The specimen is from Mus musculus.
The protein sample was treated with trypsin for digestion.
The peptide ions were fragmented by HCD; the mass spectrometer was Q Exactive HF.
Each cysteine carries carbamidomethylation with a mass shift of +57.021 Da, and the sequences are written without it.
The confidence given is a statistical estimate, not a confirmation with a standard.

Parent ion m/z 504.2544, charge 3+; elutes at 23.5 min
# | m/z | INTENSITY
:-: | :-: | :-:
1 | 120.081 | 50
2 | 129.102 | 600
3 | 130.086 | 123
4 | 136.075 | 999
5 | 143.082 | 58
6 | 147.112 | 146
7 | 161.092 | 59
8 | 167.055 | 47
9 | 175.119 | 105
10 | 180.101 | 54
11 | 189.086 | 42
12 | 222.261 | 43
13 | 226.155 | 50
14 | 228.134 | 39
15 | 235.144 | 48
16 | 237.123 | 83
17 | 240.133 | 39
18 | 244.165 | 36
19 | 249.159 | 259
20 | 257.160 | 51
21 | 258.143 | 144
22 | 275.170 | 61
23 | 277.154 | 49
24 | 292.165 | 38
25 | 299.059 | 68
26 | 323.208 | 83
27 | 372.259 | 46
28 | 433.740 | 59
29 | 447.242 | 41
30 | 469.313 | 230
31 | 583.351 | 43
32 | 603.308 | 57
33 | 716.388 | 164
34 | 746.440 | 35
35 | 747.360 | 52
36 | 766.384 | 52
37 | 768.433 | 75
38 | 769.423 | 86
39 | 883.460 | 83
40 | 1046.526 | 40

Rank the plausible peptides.
YLSTYDGQNPPKK, high, 99%

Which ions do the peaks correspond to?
{"y_1-H2O": 129.102, "y_1-NH3": 130.086, "imm Y": 136.075, "y_1": 147.112, "internal-ST-CO": 161.092, "internal-ST": 189.086, "internal-PK": 226.155, "a_2": 249.159, "b_2": 277.154, "internal-PPK": 323.208, "y_3": 372.259, "y_4": 469.313, "y_5": 583.351, "y_7": 768.433, "y_8": 883.460, "y_9": 1046.526}

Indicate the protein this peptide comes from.
NF-kappa-B-repressing factor (Nkrf, Q8BY02), residues 33 to 45.

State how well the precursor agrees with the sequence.
The m/z calculates to 504.2561, so the error is -3.3 ppm.